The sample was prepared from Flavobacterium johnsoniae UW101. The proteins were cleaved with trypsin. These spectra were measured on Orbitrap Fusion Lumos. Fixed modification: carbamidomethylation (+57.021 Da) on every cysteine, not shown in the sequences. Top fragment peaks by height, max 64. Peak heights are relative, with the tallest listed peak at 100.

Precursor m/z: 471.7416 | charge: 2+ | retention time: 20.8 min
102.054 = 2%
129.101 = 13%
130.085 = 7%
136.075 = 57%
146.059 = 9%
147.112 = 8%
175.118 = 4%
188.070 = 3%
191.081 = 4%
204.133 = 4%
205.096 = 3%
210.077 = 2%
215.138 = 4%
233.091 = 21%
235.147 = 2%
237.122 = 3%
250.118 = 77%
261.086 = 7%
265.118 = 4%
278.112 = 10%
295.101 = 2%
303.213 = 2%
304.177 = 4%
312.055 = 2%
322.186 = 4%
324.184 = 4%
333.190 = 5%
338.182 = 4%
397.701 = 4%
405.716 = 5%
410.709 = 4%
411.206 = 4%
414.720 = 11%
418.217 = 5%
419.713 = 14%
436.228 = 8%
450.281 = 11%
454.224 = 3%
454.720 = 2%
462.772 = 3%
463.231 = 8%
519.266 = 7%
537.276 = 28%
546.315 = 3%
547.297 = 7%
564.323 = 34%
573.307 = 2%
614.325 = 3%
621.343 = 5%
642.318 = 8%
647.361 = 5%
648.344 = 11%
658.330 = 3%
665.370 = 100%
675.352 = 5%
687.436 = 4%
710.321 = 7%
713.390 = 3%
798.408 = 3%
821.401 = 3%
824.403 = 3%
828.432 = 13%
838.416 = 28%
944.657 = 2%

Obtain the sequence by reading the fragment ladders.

Neutral precursor mass: 941.469 Da, from m/z 471.7416 at charge 2+.

Stepping through the y ions from the C-terminus, beginning from water plus a proton (19.018):
y1 147.112: +128.094 = K
y2 303.213: +156.101 = R
y3 450.281: +147.068 = F
y4 564.323: +114.042 = N
y5 665.370: +101.047 = T
y6 828.432: +163.062 = Y
Delta mass, final y ion to intact peptide (MH+): 114.04 = N

matched_peptide = NYTNFRK; calculated_mass = 941.472 Da.

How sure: 0.99
Peaks accounted for:
147.112	y1
303.213	y2
450.281	y3
564.323	y4
665.370	y5
333.190	y5++
828.432	y6
414.720	y6++
278.112	b2
129.101	y1-H2O
130.085	y1-NH3
546.315	y4-H2O
547.297	y4-NH3
647.361	y5-H2O
648.344	y5-NH3
324.184	y5-H2O++
405.716	y6-H2O++
261.086	b2-NH3
250.118	a2
463.231	prec-NH3++
237.122	internal YT-CO
265.118	internal YT
304.177	internal FR
418.217	internal NFR
519.266	internal TNFR
136.075	imm(Y)